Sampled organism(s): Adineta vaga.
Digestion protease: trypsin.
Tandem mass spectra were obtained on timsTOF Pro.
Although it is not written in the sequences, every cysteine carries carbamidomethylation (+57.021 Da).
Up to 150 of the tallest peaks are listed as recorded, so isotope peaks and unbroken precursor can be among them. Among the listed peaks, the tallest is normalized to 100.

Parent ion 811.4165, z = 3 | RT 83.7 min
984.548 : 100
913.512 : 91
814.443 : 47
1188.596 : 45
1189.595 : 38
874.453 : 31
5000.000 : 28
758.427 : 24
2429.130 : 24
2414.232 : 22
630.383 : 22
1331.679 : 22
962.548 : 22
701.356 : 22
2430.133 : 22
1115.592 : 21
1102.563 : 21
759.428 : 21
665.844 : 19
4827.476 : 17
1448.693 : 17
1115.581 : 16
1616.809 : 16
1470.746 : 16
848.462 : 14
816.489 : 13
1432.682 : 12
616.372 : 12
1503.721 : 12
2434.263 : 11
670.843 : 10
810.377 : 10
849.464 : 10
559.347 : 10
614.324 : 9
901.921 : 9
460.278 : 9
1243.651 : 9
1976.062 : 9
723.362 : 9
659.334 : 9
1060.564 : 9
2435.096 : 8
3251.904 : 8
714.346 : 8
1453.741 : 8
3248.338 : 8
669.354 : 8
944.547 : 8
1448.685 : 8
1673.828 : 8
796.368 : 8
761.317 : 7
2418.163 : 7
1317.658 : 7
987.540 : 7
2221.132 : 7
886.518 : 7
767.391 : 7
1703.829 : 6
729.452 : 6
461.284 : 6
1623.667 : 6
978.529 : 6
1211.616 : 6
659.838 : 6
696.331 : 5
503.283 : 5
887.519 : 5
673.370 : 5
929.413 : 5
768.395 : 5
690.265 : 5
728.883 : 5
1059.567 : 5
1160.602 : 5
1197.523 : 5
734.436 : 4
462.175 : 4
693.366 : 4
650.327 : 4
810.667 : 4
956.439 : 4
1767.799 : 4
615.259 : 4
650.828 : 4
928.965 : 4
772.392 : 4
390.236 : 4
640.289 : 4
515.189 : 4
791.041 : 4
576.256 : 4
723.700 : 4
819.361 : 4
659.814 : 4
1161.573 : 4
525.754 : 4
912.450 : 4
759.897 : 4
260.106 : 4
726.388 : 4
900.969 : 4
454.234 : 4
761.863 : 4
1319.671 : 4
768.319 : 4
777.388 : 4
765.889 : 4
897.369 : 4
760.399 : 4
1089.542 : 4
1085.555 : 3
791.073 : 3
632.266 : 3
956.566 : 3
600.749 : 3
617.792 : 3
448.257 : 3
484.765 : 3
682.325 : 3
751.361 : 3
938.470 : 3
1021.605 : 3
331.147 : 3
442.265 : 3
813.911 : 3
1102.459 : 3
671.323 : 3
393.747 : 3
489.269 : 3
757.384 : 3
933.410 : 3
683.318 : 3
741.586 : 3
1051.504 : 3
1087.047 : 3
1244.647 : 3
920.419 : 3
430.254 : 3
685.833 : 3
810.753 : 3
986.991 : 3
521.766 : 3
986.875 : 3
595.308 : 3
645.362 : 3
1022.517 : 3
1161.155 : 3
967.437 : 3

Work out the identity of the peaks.
460.278: y(4) | 559.347: y(5) +V | 630.383: y(6) +A | 874.453: y(8) +DE | 987.540: y(9) +L | 1102.563: y(10) +D | 595.308: y(11)^2 +S | 1317.658: y(12) +Q | 659.334: y(12)^2 | 1448.693: y(13) +M | 614.324: b(5) | 701.356: b(6) +S | 814.443: b(7) +I | 913.512: b(8) +V | 984.548: b(9) +A | 1115.592: b(10) +M | 1243.651: b(11) +Q | 665.844: b(12)^2 +S | 723.362: b(13)^2 +D | 1673.828: b(15) +LD | 986.991: b(18)^2 +EAV | 1022.517: b(19)^2 +A | 442.265: y(4)-18 | 650.327: y(12)-18^2 | 751.361: y(14)-18^2 | 448.257: b(8)-18^2 | 714.346: b(13)-18^2 | 260.106: int. MQ | 461.284: y(4)+i | 650.828: y(12)-18^2+i | 659.838: y(12)^2+i | 1244.647: b(11)+i

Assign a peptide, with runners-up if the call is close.
RQLESSIVAMQSDLDEAVAELK
Assignment confidence: high, 99%